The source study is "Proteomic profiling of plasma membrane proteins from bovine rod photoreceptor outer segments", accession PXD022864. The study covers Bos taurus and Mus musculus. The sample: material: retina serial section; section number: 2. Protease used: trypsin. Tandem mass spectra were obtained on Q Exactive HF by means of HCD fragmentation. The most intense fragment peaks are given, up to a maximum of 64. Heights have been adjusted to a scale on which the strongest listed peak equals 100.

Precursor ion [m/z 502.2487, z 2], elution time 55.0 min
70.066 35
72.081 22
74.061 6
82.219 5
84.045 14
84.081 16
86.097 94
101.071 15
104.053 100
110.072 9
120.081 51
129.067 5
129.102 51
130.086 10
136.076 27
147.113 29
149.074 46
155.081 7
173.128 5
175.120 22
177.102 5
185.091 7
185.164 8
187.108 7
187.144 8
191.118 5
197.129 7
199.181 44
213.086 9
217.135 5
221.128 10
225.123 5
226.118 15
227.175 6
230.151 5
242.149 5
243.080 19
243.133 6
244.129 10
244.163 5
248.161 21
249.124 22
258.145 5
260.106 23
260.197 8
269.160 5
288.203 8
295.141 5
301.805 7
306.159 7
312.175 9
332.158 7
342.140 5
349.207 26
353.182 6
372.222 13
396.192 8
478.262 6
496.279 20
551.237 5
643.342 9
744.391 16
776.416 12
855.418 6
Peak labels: [(147.113, "y(1)"), (248.161, "y(2)"), (349.207, "y(3)"), (496.279, "y(4)"), (643.342, "y(5)"), (744.391, "y(6)"), (260.106, "b(2)"), (129.102, "y(1)-H2O"), (130.086, "y(1)-NH3"), (230.151, "y(2)-H2O"), (478.262, "y(4)-H2O"), (855.418, "y(7)-NH3"), (243.080, "b(2)-NH3"), (396.192, "int(TFF)"), (74.061, "imm. T"), (84.045, "imm. Q-NH3"), (84.081, "imm. K-NH3"), (101.071, "imm. Q"), (104.053, "imm. M"), (120.081, "imm. F")]
Proposed sequence: MQTFFTTK, 99%
PTMs: none
Chemical formula: C46H70N10O13S
Monoisotopic mass: 1002.4845 Da
Protein: Sodium/potassium/calcium exchanger 4 (Slc24a4, Q8CGQ8)
Observed mass: 1002.483 Da
Order taken from the database: M1-Q2